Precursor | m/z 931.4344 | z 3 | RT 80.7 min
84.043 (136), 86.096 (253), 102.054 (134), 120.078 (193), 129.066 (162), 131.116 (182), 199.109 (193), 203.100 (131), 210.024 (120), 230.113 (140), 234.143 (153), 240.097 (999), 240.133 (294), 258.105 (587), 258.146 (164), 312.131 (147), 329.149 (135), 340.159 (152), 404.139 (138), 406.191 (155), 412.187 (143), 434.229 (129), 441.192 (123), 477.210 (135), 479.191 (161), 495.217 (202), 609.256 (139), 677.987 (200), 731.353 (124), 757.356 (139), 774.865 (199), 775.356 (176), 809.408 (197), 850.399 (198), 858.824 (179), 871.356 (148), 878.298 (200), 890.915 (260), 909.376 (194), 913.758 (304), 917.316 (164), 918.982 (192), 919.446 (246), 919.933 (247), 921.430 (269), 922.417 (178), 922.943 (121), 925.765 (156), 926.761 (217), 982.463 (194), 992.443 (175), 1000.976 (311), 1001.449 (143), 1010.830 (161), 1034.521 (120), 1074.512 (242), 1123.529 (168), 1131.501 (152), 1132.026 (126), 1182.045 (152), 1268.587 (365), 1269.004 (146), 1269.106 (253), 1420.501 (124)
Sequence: EQATTNFYGYRPSENIAGMLDEASK
Probability: 99%
Formula: C120H182N32O43S; Precursor error: +1.9 ppm; Backbone bonds with an ion: 14 of 24; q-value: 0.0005; Neutral mass: 2791.281 Da
Assignments: 86.096 = immonium L/I, 102.054 = a_1, 120.078 = immonium F, 129.066 = AG internal, 230.113 = a_2, 234.143 = y_2, 240.097 = b_2-18, 258.105 = b_2, 329.149 = b_3, 412.187 = b_4-18, 434.229 = y_4, 731.353 = y_14(2+), 775.356 = y_7-18, 809.408 = y_15(2+), 850.399 = y_8, 890.915 = y_16(2+), 919.446 = y_17(2+), 921.430 = y_9, 925.765 = parent-17(3+), 992.443 = y_18-17(2+), 1000.976 = y_18(2+), 1034.521 = y_10, 1074.512 = y_19(2+), 1182.045 = y_21(2+)

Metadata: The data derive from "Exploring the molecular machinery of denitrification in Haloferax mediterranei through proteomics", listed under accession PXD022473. The specimen is from Haloferax mediterranei ATCC 33500. Experimental condition: strain: R-4 (ATCC 33500); material: membrane fraction (detergent micelles); genotype: wild type; treatment: anaerobic with 50 mM nitrate (denitrifying); time: 6 days anaerobic incubation; medium: 20% salt water with 0.5% yeast extract; extract: Triton X-100 solubilised membrane proteins; method: reversed-phase peptide LC, positive ESI QTOF, Auto MS/MS. Digest: trypsin. Fragmentation: CID.